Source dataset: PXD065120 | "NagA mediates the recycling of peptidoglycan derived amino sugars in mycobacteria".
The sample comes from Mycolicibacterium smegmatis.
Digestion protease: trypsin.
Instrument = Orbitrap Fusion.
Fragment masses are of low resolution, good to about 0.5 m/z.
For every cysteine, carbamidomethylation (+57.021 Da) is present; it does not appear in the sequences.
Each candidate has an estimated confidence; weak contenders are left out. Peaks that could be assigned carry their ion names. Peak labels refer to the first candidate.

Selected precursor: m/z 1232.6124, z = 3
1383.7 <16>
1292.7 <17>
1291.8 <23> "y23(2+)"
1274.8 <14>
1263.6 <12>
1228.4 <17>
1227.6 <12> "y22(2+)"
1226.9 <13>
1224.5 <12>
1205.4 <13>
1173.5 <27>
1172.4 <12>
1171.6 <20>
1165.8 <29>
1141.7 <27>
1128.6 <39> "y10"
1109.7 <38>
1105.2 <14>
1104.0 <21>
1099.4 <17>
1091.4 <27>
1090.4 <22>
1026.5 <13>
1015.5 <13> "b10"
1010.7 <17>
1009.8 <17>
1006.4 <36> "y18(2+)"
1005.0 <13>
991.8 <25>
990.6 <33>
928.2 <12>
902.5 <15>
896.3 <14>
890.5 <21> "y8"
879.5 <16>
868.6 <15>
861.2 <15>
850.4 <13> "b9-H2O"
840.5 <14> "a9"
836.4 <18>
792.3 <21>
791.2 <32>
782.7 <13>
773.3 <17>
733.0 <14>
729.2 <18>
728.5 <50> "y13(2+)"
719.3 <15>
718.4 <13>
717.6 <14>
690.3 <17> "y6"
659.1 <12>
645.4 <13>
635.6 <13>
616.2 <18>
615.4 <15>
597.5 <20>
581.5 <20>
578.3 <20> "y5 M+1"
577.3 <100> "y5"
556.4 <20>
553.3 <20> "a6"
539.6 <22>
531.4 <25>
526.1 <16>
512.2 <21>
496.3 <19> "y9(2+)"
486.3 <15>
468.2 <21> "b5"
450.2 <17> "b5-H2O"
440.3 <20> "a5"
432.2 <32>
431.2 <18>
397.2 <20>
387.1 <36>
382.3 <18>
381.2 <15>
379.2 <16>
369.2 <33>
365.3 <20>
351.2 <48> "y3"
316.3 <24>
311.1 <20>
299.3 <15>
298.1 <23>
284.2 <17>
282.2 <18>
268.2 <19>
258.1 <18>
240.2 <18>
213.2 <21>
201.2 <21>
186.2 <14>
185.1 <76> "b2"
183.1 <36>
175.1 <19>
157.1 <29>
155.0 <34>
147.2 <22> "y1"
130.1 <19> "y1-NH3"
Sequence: LAEGPIAESFVEGDRNPPVFDPETHTVTLPEGFK
Estimated confidence: very high
Close rivals: none close
PTMs: none | Calculated mass: 3694.8155 Da | Bond coverage: 14 of 33 | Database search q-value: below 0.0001 | Species: Mycolicibacterium smegmatis | Neutral mass: 3694.815 Da